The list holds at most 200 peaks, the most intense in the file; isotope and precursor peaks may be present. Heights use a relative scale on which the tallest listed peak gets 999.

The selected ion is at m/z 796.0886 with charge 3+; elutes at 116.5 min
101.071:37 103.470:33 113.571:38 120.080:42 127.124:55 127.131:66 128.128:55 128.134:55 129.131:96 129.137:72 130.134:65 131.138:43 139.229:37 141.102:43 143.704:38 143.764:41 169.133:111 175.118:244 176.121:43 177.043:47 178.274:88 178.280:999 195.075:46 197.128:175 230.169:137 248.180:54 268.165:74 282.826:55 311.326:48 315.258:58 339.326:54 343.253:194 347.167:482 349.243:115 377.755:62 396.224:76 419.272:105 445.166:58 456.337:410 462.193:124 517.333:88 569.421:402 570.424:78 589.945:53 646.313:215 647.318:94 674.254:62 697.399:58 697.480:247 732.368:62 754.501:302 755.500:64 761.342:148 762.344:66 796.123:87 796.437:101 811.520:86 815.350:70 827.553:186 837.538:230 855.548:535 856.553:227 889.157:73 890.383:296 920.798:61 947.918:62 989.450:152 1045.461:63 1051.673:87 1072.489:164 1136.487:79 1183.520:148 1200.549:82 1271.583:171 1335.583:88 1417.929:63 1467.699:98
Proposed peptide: [+229.1629]-ILLQGTPVAQM[+15.9949]VEDAIDGDR
Reliability: 99%
Modified residues: a TMT 6/10/11-plex tag on the N-terminus and oxidation on M11; Molecular formula: C99[13C]4H173N26[15N]O35S; Precursor mass error: +1.1 ppm; Share of listed intensity explained: 69%; Backbone bonds with an ion: 15 of 19; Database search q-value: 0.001; Protein match: Complement C3 (C3, A0A8C0NYP3); Location: 1030-1049; Neutral mass: 2385.244 Da; Residues whose order the peaks leave open: P7-V8, A9-Q10, A15-I16, G18-D19
Annotated peaks:
855.548  b6
347.167  y3
456.337  b2
569.421  b3
754.501  b5
890.383  y8
697.480  b4
175.118  y1
837.538  b6-H2O
856.553  b6 M+1
646.313  y6
343.253  b1
827.553  a6
197.128  int(PV)
1271.583  y12-CH4SO
1072.489  y10-CH4SO
989.450  y9
761.342  y7
230.169  whole tag
462.193  y4
169.133  int(PV-CO)
1467.699  y14-CH4SO
129.131  tag reporter
647.318  y6 M+1
1335.583  y12
1051.673  b8
1200.549  y11-CH4SO
1136.487  y10
570.424  b3 M+1
396.224  int(PVAQ)
268.165  int(PVA)
129.137  tag reporter
127.131  tag reporter
762.344  y7 M+1
130.134  tag reporter
755.500  b5 M+1
445.166  y4-NH3
315.258  a1
128.128  tag reporter
128.134  tag reporter
127.124  tag reporter
176.121  y1 M+1
131.138  tag reporter
101.071  imm. Q

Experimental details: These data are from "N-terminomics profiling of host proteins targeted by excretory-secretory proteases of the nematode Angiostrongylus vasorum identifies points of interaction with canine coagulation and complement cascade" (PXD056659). The study covers Canis lupus familiaris and Angiostrongylus vasorum. Sample details: material: serum; health: healthy; tmt channels: Angiostrongylus vasorum ESP-treated and PBS control, 5 dogs each; extract: post-polymer N-terminal peptides (TAILS). Proteins were subjected to digestion with trypsin. Precursors were fragmented using HCD; instrument: Orbitrap Fusion Lumos.